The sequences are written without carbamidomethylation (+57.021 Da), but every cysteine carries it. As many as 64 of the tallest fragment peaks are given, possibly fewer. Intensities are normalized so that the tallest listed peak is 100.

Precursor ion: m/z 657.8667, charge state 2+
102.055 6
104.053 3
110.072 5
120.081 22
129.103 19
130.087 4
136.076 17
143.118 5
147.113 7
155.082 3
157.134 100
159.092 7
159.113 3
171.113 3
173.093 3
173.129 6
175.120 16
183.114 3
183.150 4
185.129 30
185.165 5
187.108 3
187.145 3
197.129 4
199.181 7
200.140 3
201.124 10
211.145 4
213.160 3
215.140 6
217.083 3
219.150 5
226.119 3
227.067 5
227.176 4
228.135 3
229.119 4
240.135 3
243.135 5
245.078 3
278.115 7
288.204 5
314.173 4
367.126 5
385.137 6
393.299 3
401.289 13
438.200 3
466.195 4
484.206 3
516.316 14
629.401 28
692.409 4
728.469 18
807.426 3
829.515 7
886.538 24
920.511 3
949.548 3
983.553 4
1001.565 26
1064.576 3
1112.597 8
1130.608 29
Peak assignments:
a2 157.134
b2 185.129
y10 1130.608
y5 629.401
y9 1001.565
y8 886.538
y6 728.469
y1 175.120
y4 516.316
y3 401.289
internal-TV 201.124
y10-H2O 1112.597
y7 829.515
internal-LL-CO 199.181
internal-IE-CO 215.140
internal-TV-CO 173.129
immonium E 102.055
internal-VL-CO 185.165
y2 288.204
internal-IE 243.135
internal-ED-H2O 227.067
internal-LL 227.176
internal-LD 229.119
b3 314.173
y9-H2O 983.553
internal-VL 213.160
internal-ED 245.078
internal-TV-H2O 183.114
internal-ED-CO 217.083
What it could be:
- AIEDGTVLDLLR (almost certain, 99%)
Mods: none; Calculated monoisotopic mass: 1313.7191 Da; Precursor mass error: -0.2 ppm; Intensity explained: 69%; Bonds covered: 10 of 11; Observed mass: 1313.719 Da; Stretches of unproven order: A1-I2

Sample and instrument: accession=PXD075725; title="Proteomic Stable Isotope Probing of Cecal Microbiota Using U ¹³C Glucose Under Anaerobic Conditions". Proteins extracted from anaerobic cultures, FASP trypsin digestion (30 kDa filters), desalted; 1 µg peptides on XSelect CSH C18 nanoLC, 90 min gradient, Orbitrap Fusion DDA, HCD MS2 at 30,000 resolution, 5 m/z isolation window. Recorded for this sample: organism: mouse cecal microbiota; treatment: 100% U-13C glucose labelling; medium: deoxygenated M9 medium with 0.3 g/L sodium thioglycolate; setting: anaerobic incubation. Enzyme: trypsin. Instrument used: Orbitrap Fusion Lumos. Fragmentation used: HCD.